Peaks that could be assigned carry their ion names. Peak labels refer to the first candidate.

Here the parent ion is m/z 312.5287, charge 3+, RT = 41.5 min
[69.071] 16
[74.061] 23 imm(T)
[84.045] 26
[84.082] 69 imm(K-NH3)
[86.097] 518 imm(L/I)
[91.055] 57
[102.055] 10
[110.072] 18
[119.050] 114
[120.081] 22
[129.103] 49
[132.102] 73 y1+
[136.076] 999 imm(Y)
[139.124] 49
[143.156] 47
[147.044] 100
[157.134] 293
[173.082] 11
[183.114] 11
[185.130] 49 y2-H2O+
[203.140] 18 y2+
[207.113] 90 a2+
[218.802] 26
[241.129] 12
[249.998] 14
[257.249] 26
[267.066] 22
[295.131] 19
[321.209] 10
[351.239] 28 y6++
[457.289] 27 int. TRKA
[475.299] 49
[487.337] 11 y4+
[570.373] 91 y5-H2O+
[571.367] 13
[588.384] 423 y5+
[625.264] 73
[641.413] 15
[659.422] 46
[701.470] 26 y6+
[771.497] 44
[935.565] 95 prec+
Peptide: YAITRKAL 99%
Modifications: none | Monoisotopic mass: 934.5600 Da | Explained intensity: 68% | Protein: E3 ubiquitin-protein ligase RNF216 (RNF216, Q9NWF9) | Residues: 401-408 | Order not fixed by the main ion series: Y1-A2, R5-K6

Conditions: The biological material was derived from Homo sapiens. The sample: extract: MHC class I immunoprecipitated peptides. Protease treatment was omitted before the peptides were measured. The instrument in this experiment was orbitrap.